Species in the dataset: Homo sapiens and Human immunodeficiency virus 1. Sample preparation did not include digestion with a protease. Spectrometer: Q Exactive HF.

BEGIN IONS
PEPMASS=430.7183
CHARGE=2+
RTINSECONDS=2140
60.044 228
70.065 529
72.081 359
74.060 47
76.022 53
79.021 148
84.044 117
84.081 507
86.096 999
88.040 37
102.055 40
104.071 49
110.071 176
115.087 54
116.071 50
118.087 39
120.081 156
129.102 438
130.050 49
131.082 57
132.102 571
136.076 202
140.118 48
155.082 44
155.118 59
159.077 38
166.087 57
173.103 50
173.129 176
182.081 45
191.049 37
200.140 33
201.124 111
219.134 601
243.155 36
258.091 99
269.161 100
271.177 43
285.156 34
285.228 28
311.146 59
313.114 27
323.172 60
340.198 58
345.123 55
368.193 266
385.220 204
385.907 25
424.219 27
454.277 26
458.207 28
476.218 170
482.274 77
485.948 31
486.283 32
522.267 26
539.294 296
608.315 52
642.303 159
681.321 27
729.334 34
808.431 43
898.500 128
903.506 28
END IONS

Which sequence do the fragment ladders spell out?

The precursor, m/z 430.7183 with charge state 2+, has neutral mass 859.422 Da.

From a start of water plus a proton (19.018), the y ions read from the C-terminal end:
y1 132.102: +113.084 = L/I
y2 219.134: +87.032 = S
y(n) 476.218: +257.084 = a mass that would fit E + Q
Remaining mass between the last y ion and MH+: 384.21 = residues not identified by this step

b ladder as read from the N-terminus, with a proton (1.007) as the base:
b2 200.140: +199.133 = a mass that would fit A + K
b3 271.177: +71.037 = A
b4 385.220: +114.043 = N
b5 482.274: +97.054 = P
b6 539.294: +57.020 = G
b7 642.303: +103.009 = C
b8 729.334: +87.031 = S
Interval from the last b ion to the full peptide (MH+ less H2O): 113.08 = L/I

From these steps alone: [gap 199.133]ANPGCSL. Leu and Ile weigh the same, so both are written L.

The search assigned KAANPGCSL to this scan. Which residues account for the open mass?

199.133 = KA (calculated 199.132)
Calculated mass 859.422 Da; observed 859.422 Da.

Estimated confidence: very strong
Matched peaks:
60.044	immonium S
70.065	immonium P
84.081	immonium K-NH3
86.096	immonium L/I
132.102	y1
155.082	internal-PG
191.049	internal-CS
200.140	b2
201.124	y2-H2O
219.134	y2
258.091	internal-PGC
271.177	b3
345.123	internal-PGCS
368.193	b4-NH3
385.220	b4
454.277	a5
458.207	y5-H2O
476.218	y5
482.274	b5
522.267	b6-NH3
539.294	b6
642.303	b7
729.334	b8